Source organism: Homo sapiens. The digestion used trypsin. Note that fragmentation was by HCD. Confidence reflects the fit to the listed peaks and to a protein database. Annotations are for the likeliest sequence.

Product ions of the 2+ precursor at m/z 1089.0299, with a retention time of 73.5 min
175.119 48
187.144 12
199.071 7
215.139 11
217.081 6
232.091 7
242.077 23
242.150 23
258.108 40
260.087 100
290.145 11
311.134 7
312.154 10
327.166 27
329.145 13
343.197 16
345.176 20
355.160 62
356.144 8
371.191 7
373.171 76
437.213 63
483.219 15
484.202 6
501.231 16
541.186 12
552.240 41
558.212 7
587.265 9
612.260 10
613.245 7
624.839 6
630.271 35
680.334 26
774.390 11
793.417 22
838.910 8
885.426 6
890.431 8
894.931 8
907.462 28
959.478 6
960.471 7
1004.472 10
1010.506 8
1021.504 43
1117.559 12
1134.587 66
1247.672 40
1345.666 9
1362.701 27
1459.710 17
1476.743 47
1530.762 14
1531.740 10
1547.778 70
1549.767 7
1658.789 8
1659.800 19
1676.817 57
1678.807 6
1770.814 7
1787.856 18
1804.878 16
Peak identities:
mz,ion
175.119,y1+
187.144,internal-TL-CO
215.139,internal-TL
232.091,a2+
242.077,b2-H2O+
242.150,internal-LQ
258.108,internal-QE
260.087,b2+
290.145,y2+
311.134,internal-QEA-H2O
329.145,internal-QEA
343.197,internal-TLQ
345.176,a3+
355.160,b3-H2O+
371.191,internal-LQE
373.171,b3+
437.213,y3+
483.219,b4-H2O+
484.202,b4-NH3+
501.231,b4+
552.240,y4+
612.260,b5-H2O+
613.245,b5-NH3+
630.271,b5+
680.334,y5+
774.390,y13++
793.417,y6+
838.910,y14++
890.431,y7-NH3+
907.462,y7+
959.478,y16++
1004.472,y8-NH3+
1021.504,y8+
1117.559,y9-NH3+
1134.587,y9+
1247.672,y10+
1345.666,y11-NH3+
1362.701,y11+
1459.710,y12-NH3+
1476.743,y12+
1530.762,y13-NH3+
1547.778,y13+
1659.800,y14-NH3+
1676.817,y14+
1787.856,y15-NH3+
1804.878,y15+
Putative IDs:
* (+43.01)-DTLQEANDILNNLKDFDR [secure, 99%]
Calculated mass: 2176.0396 Da; Protein match: Laminin subunit gamma-1 (LAMC1, P11047); Species: Homo sapiens; Precursor neutral mass: 2176.045 Da; Residues the ladder does not order: D1-T2